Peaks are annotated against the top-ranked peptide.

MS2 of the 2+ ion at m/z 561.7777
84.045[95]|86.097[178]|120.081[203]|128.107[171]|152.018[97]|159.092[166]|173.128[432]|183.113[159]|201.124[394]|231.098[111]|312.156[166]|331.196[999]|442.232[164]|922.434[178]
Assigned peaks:
331.196	y3 +PSK
922.434	y7
201.124	b2 +VT
442.232	y4-H2O
183.113	b2-H2O
312.156	b3-H2O
173.128	a2
231.098	int TE
84.045	immonium E-H2O
120.081	immonium F
159.092	immonium W
Proposed sequence: VTEFWEPSK
Match probability: 0.90
Modifications: none; Elemental formula: C53H75N11O16; Calculated mass: 1121.5393 Da; Precursor mass error: +1.4 ppm; Explained intensity: 87%; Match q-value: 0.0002; Observed mass: 1121.541 Da; Residues whose order the peaks leave open: V1-T2, E3-E6, P7-K9

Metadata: The biological source of the sample is Microbacterium sp. Experimental condition: strain: Viu2A. Proteins were proteolysed with trypsin. Spectra from Q Exactive HF.